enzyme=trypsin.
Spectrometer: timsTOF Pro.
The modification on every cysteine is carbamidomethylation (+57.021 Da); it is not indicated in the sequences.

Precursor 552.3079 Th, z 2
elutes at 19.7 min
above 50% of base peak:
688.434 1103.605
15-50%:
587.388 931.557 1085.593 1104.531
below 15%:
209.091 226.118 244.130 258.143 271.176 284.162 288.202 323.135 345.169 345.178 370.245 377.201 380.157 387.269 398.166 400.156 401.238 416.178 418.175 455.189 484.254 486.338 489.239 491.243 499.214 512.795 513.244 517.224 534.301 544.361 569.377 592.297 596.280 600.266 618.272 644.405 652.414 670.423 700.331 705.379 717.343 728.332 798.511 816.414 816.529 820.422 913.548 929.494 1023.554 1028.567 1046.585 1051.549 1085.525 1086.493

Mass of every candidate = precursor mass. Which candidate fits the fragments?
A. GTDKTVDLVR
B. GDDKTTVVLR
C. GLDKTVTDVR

B, sequence GDDKTTVVLR. The number of matched b and y ions is 4 for A, 14 for B and 3 for C.

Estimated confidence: 98%
Fragment annotation:
244.130	int(DK)
271.176	y2-NH3
288.202	y2
345.178	int(DKT)
370.245	y3-NH3
387.269	y3
398.166	b4-H2O
401.238	int(TTVV)
416.178	b4
486.338	y4
499.214	b5-H2O
517.224	b5
569.377	y5-H2O
587.388	y5
600.266	b6-H2O
618.272	b6
670.423	y6-H2O
688.434	y6
717.343	b7
798.511	y7-H2O
816.414	b8
816.529	y7
913.548	y8-H2O
929.494	b9
931.557	y8
1028.567	y9-H2O
1046.585	y9
1103.605	parent